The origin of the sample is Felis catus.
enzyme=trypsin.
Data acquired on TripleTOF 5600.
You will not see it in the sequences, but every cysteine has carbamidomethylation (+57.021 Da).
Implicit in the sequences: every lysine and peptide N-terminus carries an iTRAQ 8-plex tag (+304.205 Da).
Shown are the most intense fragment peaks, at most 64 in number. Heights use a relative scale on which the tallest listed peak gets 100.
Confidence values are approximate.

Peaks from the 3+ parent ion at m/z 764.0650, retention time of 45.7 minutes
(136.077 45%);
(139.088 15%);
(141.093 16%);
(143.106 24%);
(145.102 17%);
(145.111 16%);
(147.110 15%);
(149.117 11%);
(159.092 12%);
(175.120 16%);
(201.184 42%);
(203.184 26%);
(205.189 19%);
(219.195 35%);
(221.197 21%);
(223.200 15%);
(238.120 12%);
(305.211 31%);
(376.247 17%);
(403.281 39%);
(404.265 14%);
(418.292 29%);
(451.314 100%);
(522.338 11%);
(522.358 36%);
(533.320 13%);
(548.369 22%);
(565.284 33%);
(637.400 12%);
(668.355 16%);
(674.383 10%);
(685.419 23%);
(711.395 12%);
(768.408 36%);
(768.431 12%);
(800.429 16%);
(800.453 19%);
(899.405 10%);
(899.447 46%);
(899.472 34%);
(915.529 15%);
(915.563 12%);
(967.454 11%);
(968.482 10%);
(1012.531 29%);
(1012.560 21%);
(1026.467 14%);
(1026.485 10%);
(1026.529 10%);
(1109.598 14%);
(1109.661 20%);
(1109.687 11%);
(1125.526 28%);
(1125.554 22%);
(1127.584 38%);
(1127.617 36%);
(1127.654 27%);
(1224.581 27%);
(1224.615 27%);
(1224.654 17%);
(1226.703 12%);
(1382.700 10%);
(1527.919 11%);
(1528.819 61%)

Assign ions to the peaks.
451.31 [y1], 522.36 [y2], 685.42 [y3], 800.45 [y4], 711.40 [b4], 768.41 [b5], 899.47 [b6], 1012.53 [b7], 136.08 [immonium Y], 305.21 [cleaved tag]

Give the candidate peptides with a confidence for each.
{"TTGFGMIYDSLDYAK": "secure"}

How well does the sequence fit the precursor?
The calculated m/z comes out at 764.0677, for an error of -3.5 ppm.

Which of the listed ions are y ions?
y1, y2, y3 and y4.